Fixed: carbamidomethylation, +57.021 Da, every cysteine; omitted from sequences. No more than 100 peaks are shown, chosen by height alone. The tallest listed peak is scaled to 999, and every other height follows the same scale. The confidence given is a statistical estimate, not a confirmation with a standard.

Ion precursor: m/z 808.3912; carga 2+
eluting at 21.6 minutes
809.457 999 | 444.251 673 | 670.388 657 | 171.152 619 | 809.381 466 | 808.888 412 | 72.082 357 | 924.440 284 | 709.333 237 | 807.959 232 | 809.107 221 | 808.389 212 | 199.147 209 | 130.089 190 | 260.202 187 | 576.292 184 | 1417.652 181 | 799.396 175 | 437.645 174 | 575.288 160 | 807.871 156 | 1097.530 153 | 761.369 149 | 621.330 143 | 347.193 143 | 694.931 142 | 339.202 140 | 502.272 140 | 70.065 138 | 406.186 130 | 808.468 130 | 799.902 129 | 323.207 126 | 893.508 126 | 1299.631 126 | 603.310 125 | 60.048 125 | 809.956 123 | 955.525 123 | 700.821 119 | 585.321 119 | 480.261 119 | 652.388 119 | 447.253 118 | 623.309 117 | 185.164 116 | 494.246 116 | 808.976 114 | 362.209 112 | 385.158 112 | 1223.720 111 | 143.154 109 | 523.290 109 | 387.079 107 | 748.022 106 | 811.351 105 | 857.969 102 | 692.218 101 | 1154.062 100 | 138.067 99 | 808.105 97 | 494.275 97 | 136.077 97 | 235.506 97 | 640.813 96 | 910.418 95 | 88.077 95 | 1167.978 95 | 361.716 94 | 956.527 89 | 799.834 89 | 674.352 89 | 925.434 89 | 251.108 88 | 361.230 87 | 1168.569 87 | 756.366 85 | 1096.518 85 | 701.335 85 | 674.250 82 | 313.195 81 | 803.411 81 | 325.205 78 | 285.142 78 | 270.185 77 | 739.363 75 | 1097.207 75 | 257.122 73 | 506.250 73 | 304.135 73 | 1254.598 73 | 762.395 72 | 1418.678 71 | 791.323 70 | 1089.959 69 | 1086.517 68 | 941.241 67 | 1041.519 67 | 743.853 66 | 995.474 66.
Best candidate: VVYSATAYWMPAEK (confidence 0.99)
Mods: none
Chemical formula: C76H110N16O21S
Monoisotopic mass: 1614.7752 Da
Matched intensity: 32%
Cleavages seen: 9 of 13
Observed mass: 1614.768 Da
Specificity: one end was not made by the enzyme
Order taken from the database: S4-A5, A12-K14
Ions assigned:
- y3 +AEK, 347.193
- y4 +P, 444.251
- y5 +M, 575.288
- y6 +W, 761.369
- y7 +Y, 924.440
- y8 +A, 995.474
- y9 +T, 1096.518
- y11 +SA, 1254.598
- y12 +Y, 1417.652
- y12++, 709.333
- b2 +VV, 199.147
- b3 +Y, 362.209
- b6 +SAT, 621.330
- b9 +AYW, 1041.519
- y1-NH3, 130.089
- y12-NH3++, 700.821
- b5-H2O, 502.272
- b6-H2O, 603.310
- b7-H2O, 674.352
- a2, 171.152
- precursor-H2O++, 799.396
- P immonium, 70.065
- V immonium, 72.082
- Y immonium, 136.077
- precursor-H2O++ 13C, 799.902

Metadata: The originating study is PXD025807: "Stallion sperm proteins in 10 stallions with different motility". The origin of the sample is Equus caballus. Conditions of this sample: material: spermatozoa; method: reversed-phase UHPLC, positive ESI, Q-TOF, auto MS/MS, label-free. Protease for the digest: trypsin. The data were collected using CID fragmentation.